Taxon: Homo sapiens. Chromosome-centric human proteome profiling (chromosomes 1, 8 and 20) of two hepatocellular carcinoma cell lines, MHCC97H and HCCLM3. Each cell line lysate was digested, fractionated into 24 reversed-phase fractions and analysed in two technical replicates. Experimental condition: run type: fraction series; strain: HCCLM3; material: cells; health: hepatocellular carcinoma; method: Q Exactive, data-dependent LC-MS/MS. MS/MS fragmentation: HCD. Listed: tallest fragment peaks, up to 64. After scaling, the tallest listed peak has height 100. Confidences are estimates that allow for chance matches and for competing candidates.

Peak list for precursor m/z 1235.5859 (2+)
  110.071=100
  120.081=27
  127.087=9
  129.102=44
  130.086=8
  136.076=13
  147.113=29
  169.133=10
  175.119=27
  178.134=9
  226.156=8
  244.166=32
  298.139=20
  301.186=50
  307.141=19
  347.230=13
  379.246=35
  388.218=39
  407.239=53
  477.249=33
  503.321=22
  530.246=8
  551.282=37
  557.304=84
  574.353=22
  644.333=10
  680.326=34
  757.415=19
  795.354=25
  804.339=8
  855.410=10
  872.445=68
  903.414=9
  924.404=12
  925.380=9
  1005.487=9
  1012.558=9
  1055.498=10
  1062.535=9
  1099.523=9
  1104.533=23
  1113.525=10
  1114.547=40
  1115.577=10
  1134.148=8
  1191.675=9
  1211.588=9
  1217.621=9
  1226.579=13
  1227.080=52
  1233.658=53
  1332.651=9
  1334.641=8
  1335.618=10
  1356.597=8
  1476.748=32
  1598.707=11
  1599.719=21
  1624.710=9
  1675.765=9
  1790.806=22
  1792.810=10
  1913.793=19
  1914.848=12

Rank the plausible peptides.
- RSVVDSLDIESMTIEDEYSGPK | 0.99

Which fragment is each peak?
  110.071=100 [n/a]
  120.081=27 [n/a]
  127.087=9 [n/a]
  129.102=44 [y1-H2O]
  130.086=8 [y1-NH3]
  136.076=13 [immonium Y]
  147.113=29 [y1]
  169.133=10 [n/a]
  175.119=27 [n/a]
  178.134=9 [n/a]
  226.156=8 [y2-H2O]
  244.166=32 [y2]
  298.139=20 [n/a]
  301.186=50 [y3]
  307.141=19 [n/a]
  347.230=13 [n/a]
  379.246=35 [n/a]
  388.218=39 [y4]
  407.239=53 [n/a]
  477.249=33 [n/a]
  503.321=22 [n/a]
  530.246=8 [n/a]
  551.282=37 [y5]
  557.304=84 [b5]
  574.353=22 [n/a]
  644.333=10 [b6]
  680.326=34 [y6]
  757.415=19 [b7]
  795.354=25 [y7]
  804.339=8 [n/a]
  855.410=10 [b8-NH3]
  872.445=68 [b8]
  903.414=9 [n/a]
  924.404=12 [y8]
  925.380=9 [n/a]
  1005.487=9 [n/a]
  1012.558=9 [n/a]
  1055.498=10 [y19-H2O(2+)]
  1062.535=9 [n/a]
  1099.523=9 [n/a]
  1104.533=23 [n/a]
  1113.525=10 [n/a]
  1114.547=40 [n/a]
  1115.577=10 [n/a]
  1134.148=8 [n/a]
  1191.675=9 [n/a]
  1211.588=9 [n/a]
  1217.621=9 [n/a]
  1226.579=13 [p-H2O(2+)]
  1227.080=52 [p-NH3(2+)]
  1233.658=53 [n/a]
  1332.651=9 [b12]
  1334.641=8 [n/a]
  1335.618=10 [n/a]
  1356.597=8 [y12]
  1476.748=32 [n/a]
  1598.707=11 [y14]
  1599.719=21 [y14 iso1]
  1624.710=9 [n/a]
  1675.765=9 [n/a]
  1790.806=22 [n/a]
  1792.810=10 [n/a]
  1913.793=19 [n/a]
  1914.848=12 [n/a]

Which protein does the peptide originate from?
Serine/threonine-protein phosphatase 5 (PPP5C, P53041), residues 159 to 180.